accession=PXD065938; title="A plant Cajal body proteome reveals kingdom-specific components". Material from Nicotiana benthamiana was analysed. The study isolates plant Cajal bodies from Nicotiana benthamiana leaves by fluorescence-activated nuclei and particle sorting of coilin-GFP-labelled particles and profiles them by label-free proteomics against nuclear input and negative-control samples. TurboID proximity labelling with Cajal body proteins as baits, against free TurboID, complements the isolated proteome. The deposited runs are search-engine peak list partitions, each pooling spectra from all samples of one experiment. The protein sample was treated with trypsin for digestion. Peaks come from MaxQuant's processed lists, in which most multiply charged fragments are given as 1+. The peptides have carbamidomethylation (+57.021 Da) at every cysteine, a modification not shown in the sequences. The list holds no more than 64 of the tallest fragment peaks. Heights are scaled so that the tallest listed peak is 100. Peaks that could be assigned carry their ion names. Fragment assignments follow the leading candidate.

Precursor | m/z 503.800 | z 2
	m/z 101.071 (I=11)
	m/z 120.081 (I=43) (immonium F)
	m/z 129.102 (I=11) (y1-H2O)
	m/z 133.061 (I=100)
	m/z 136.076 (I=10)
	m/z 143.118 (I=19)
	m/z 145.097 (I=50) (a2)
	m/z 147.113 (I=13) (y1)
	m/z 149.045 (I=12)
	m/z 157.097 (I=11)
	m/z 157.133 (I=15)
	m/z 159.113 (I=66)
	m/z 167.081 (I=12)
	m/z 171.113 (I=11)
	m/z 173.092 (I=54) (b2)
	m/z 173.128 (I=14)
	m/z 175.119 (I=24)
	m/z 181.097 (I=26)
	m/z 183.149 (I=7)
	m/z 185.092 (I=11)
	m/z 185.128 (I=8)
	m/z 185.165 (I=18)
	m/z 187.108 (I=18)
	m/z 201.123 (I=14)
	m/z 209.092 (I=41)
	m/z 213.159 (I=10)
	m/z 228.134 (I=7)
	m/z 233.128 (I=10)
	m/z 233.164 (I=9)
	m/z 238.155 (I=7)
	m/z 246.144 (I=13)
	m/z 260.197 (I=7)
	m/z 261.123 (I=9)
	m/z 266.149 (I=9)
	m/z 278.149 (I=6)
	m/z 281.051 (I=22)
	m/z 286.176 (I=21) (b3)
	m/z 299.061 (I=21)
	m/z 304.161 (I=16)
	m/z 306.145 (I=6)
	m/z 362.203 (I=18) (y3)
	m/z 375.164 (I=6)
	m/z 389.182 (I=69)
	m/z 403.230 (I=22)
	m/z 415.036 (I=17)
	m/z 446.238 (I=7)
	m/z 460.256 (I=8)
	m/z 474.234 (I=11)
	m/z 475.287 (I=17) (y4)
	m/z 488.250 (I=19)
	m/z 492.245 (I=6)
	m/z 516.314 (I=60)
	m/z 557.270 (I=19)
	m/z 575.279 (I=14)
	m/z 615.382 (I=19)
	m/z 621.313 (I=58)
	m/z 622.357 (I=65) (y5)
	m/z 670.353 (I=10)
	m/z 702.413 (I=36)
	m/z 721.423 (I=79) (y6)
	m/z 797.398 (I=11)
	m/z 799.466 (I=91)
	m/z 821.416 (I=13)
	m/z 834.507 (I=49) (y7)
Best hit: TAIVFINTK
Match probability: 0.99
Close rivals: none close
PTMs: none | Molecular formula: C47H79N11O13 | Explained intensity: 28% | Cleavages seen: 6 of 8 | Stretches of unproven order: T1-A2, N7-T8